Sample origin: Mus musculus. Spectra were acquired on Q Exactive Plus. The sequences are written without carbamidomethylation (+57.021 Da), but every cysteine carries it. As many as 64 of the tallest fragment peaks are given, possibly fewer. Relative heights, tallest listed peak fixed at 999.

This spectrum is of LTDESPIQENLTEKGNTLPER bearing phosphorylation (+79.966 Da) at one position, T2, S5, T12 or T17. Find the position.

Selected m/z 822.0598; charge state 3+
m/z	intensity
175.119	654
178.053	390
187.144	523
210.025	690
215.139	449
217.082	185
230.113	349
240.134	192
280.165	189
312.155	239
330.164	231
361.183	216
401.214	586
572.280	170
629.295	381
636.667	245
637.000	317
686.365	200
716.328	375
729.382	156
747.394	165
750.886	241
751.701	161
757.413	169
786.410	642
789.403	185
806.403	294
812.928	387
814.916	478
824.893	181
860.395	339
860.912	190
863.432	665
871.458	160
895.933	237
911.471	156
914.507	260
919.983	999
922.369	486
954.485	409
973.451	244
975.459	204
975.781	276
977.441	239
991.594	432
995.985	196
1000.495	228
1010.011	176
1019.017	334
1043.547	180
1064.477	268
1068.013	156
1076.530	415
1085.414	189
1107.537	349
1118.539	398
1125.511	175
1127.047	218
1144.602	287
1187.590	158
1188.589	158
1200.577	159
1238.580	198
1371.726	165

b2 at 215.139, b3 at 330.164 and y19(2+) at 1125.511 will fit S5 but will not fit T2. What is seen for y14(2+) at 814.916, y16(2+) at 919.983 and y10 at 1144.602 fits S5 and does not fit T12. The evidence from y7 at 786.410, y14(2+) at 814.916 and y16(2+) at 919.983 fits S5 and not T17. The peptide is LTDES(+79.97)PIQENLTEKGNTLPER; the site is S5.

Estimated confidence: 0.99
Annotation:
- 175.119: y1
- 187.144: a2
- 215.139: b2
- 217.082: internal-TD
- 312.155: b3-H2O
- 330.164: b3
- 401.214: y3
- 686.365: y12(2+)
- 729.382: y6
- 750.886: y13(2+)
- 786.410: y7
- 789.403: precursor-H3PO4(3+)
- 806.403: y14-NH3(2+)
- 814.916: y14(2+)
- 871.458: y15(2+)
- 911.471: y16-NH3(2+)
- 914.507: y8
- 919.983: y16(2+)
- 954.485: y17-H3PO4(2+)
- 1019.017: y18-H3PO4(2+)
- 1043.547: y9
- 1068.013: y18(2+)
- 1076.530: y19-H3PO4(2+)
- 1125.511: y19(2+)
- 1127.047: y20-H3PO4(2+)
- 1144.602: y10
- 1371.726: y12